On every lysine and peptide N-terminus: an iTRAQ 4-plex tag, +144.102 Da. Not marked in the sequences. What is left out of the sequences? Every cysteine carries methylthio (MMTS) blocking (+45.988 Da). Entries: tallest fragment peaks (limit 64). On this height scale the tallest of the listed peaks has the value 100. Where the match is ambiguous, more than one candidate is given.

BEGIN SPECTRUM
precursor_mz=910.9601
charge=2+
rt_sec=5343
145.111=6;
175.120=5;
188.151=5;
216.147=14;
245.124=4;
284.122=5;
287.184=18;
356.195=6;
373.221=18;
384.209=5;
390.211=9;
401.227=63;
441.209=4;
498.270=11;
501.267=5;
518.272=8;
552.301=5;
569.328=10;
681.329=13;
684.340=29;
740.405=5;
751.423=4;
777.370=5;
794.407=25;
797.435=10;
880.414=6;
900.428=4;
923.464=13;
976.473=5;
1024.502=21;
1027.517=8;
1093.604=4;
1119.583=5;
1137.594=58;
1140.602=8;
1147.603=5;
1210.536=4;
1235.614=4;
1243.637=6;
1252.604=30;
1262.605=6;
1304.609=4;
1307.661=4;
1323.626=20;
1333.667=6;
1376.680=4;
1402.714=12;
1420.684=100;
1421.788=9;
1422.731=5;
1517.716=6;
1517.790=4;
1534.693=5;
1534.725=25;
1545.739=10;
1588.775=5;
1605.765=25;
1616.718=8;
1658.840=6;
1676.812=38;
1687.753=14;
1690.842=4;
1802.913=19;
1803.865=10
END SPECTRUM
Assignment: AANPADLTELYQQSR
Confidence: 99%
Elemental formula: C75[13C]3H125N22[15N]O27
Monoisotopic mass: 1819.9186 Da
Mass error: -7.1 ppm
Share of listed intensity explained: 66%
Bonds covered: 13 of 14
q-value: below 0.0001
Protein: Glutamyl-tRNA(Gln) amidotransferase subunit A (gatA, A0A2W1K098)
Residues: 332-346
Observed mass: 1819.906 Da
Order not fixed by the main ion series: Q13-S14
Annotation:
175.120  y1
390.211  y3
518.272  y4
681.329  y5
794.407  y6
923.464  y7
1024.502  y8
1137.594  y9
1252.604  y10
1420.684  y12
1534.725  y13
1605.765  y14
216.147  b1
287.184  b2
401.227  b3
498.270  b4
684.340  b6
797.435  b7
1027.517  b9
1140.602  b10
245.124  y2-NH3
1119.583  y9-H2O
1235.614  y10-NH3
1402.714  y12-H2O
1517.716  y13-NH3
1588.775  y14-NH3
552.301  b5-NH3
188.151  a1
284.122  internal-PAD

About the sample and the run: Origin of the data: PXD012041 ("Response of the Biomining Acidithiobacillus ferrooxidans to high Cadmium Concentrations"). Taxonomy: Acidithiobacillus ferrooxidans ATCC 53993. Sample details: strain: ATCC 53993; material: cells; itraq mix: control (114), adapted to 100 mM CdSO4 (115), 60 min shock in 75 mM CdSO4 (116). The protease here was trypsin. The mass spectrometer used for acquisition was TripleTOF 5600.